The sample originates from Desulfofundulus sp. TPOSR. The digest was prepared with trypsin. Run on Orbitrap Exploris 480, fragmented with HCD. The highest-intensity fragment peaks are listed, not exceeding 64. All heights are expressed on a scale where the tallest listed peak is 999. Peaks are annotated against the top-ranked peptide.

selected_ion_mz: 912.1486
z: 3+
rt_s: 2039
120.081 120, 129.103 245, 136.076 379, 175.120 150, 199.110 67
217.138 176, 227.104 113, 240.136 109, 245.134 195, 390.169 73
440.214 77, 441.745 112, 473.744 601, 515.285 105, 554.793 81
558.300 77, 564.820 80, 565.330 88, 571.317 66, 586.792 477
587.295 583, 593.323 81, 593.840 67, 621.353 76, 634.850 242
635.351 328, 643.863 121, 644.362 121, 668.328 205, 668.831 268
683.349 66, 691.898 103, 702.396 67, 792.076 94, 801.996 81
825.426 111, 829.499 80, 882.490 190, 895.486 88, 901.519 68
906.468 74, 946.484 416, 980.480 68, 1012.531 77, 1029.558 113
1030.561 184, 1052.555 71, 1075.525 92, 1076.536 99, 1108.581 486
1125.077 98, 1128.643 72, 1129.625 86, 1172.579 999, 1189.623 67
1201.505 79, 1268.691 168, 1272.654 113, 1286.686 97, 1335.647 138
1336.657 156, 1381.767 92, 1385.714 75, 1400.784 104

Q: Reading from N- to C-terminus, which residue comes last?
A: Residue: arginine (R).

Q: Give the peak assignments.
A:
  136.076 immonium Y
  175.120 y(1)
  199.110 internal-PE-CO
  217.138 a(2)
  227.104 internal-PE
  245.134 b(2)
  390.169 internal-YPE
  441.745 y(8)-CH4SO^2+
  473.744 y(8)^2+
  515.285 b(9)^2+
  554.793 y(10)-CH4SO^2+
  564.820 b(10)^2+
  586.792 y(10)^2+
  587.295 y(10)^2+ isotope
  593.323 b(11)^2+
  634.850 b(12)-H2O^2+
  635.351 b(12)-NH3^2+
  643.863 b(12)^2+
  644.362 b(12)^2+ isotope
  668.328 y(11)^2+
  668.831 y(11)^2+ isotope
  691.898 b(13)-NH3^2+
  702.396 y(6)
  829.499 b(7)
  882.490 y(8)-CH4SO
  906.468 prec-NH3^3+
  946.484 y(8)
  1012.531 b(9)-NH3
  1029.558 b(9)
  1052.555 b(19)^2+
  1075.525 y(9)
  1076.536 y(9) isotope
  1108.581 y(10)-CH4SO
  1128.643 b(10)
  1172.579 y(10)
  1268.691 b(12)-H2O
  1286.686 b(12)
  1335.647 y(11)
  1336.657 y(11) isotope
  1381.767 b(13)-H2O

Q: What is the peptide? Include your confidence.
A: MLLEKTIAEVGTLYPEPM(+15.99)AEAQKR
Confidence: 99%